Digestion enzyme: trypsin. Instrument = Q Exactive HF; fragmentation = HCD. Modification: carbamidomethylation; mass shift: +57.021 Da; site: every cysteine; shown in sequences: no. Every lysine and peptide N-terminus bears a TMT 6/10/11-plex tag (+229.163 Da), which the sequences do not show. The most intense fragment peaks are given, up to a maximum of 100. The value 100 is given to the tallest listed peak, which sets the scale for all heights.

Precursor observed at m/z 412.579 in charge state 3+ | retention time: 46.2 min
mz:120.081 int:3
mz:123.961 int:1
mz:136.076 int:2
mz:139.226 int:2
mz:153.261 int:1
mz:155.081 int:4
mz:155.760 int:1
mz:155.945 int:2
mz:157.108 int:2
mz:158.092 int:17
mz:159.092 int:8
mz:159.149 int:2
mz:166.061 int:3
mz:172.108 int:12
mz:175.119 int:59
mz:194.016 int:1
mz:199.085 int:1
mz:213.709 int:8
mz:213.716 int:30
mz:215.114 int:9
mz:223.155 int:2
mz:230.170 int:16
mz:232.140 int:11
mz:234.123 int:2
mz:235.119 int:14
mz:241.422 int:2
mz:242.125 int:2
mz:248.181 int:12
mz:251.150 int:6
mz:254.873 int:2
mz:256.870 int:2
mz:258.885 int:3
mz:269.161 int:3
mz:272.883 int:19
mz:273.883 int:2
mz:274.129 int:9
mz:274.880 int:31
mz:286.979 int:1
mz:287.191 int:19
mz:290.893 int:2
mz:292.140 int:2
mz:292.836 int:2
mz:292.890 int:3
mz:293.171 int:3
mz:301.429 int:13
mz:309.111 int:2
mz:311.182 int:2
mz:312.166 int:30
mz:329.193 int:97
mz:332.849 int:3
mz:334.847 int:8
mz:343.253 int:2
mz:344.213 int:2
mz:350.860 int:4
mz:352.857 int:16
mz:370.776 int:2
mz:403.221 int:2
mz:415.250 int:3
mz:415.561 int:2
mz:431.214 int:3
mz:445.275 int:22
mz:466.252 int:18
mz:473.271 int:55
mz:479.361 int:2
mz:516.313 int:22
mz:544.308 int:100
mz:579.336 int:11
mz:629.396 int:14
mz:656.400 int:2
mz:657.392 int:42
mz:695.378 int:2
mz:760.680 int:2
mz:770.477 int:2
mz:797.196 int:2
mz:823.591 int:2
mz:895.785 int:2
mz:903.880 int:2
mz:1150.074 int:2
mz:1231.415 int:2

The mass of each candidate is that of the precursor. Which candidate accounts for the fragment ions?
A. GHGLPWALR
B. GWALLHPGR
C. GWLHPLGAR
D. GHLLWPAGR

B, i.e. GWALLHPGR. Matches among the b and y ions: 2 for A, 10 for B, 3 for C and 3 for D.

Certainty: 0.99
Peaks accounted for: 544.308 = b3+, 329.193 = y3+, 175.119 = y1+, 473.271 = b2+, 657.392 = b4+, 312.166 = y3-NH3+, 445.275 = a2+, 516.313 = a3+, 287.191 = b1+, 466.252 = y4+, 158.092 = y1-NH3+, 230.170 = cleaved tag, 235.119 = int HP, 629.396 = a4+, 579.336 = y5+, 232.140 = y2+, 215.114 = y2-NH3+, 159.092 = immonium W, 251.150 = int LH, 155.081 = int PG, 223.155 = int LH-CO, 157.108 = y1-H2O+, 311.182 = y3-H2O+, 770.477 = b5+, 292.140 = int HPG